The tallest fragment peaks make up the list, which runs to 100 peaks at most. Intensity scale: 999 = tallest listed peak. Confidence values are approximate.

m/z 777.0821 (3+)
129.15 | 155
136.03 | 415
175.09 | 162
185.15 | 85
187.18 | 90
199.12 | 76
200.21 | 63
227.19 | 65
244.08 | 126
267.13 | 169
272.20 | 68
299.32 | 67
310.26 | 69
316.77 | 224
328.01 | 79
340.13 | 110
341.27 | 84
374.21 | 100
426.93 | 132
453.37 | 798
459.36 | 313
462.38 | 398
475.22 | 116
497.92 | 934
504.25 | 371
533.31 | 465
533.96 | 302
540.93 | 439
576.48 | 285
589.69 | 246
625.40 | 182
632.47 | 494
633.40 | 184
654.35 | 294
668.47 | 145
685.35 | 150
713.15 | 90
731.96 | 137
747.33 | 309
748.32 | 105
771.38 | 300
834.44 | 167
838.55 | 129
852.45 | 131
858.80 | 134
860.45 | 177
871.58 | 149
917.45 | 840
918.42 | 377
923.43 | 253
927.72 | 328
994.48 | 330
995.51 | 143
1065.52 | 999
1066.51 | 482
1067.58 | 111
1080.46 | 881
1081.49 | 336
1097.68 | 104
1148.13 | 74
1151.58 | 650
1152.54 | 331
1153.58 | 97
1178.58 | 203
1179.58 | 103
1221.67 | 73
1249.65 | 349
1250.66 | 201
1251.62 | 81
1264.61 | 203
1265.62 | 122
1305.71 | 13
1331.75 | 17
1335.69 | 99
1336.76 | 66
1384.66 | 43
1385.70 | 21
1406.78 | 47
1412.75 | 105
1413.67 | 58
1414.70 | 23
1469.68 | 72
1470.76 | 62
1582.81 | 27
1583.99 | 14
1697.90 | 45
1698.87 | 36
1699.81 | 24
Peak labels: {"175.09": "y1", "504.25": "y5", "316.77": "y6^2+", "747.33": "y7", "374.21": "y7^2+", "860.45": "y8", "917.45": "y9", "459.36": "y9^2+", "1080.46": "y10", "540.93": "y10^2+", "1151.58": "y11", "576.48": "y11^2+", "1264.61": "y12", "1335.69": "y13", "668.47": "y13^2+", "1406.78": "y14", "838.55": "y17^2+", "185.15": "b1", "654.35": "b5", "852.45": "b7", "426.93": "b7^2+", "923.43": "b8", "462.38": "b8^2+", "994.48": "b9", "497.92": "b9^2+", "1065.52": "b10", "533.31": "b10^2+", "1178.58": "b11", "589.69": "b11^2+", "1249.65": "b12", "625.40": "b12^2+", "1412.75": "b13", "1469.68": "b14", "1582.81": "b15", "1697.90": "b16", "272.20": "y2-NH3", "834.44": "b7-H2O", "1221.67": "a12", "632.47": "y6 or y12^2+", "771.38": "parent-H2O^3+", "136.03": "imm. Y", "748.32": "y7 M+1", "918.42": "y9 M+1", "995.51": "b9 M+1", "1066.51": "b10 M+1", "1081.49": "y10 M+1", "1152.54": "y11 M+1", "1179.58": "b11 M+1", "1250.66": "b12 M+1", "1265.62": "y12 M+1", "1336.76": "y13 M+1", "1413.67": "b13 M+1", "1470.76": "b14 M+1", "1583.99": "b15 M+1", "1698.87": "b16 M+1"}
Top candidate: [Formyl]-RIINEPTAAALAYGLDKGTGNR
Confidence: uncertain

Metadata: The proteins had been digested by trypsin. How were the spectra acquired? On Orbitrap Fusion, using HCD. MS2 resolution: low (0.5 m/z tolerance).